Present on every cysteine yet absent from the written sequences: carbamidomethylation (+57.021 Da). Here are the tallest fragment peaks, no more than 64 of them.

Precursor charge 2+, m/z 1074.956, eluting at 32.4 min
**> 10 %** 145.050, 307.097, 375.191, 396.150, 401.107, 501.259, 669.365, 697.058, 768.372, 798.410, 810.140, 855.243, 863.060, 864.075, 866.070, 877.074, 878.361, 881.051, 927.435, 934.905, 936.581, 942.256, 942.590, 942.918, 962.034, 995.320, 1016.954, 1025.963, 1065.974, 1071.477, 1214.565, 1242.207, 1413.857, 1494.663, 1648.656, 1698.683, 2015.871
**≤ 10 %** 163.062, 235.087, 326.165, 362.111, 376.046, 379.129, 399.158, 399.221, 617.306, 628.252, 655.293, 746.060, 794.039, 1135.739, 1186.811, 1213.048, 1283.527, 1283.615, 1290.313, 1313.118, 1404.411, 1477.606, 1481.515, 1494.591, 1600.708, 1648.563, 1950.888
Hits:
* KKDEPAEES[+79.9663]DGDLGFGLFD, probability 0.99
Explained intensity: 23% | Cleavages seen: 9 of 18 | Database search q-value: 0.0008 | Residues whose order the peaks leave open: K1-E4, P5-A6, S9-L13, G14-F15
Explained peaks: precursor-H3PO4++ 1025.96, b17++ 934.91, y15 1648.66, b8 927.44, b16++ 878.36, b18 2015.87, b4 501.26, b6 669.37, b7 798.41, b15 1698.68, b15-H3PO4 1600.71, b12-H3PO4 1283.53, b13 1494.59

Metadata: Biological source: Arabidopsis thaliana. Phosphopeptide-enriched protein digests from Arabidopsis plants analysed by LC-MS/MS on a TripleTOF 5600. For digestion, trypsin was used. Instrument: TripleTOF 5600.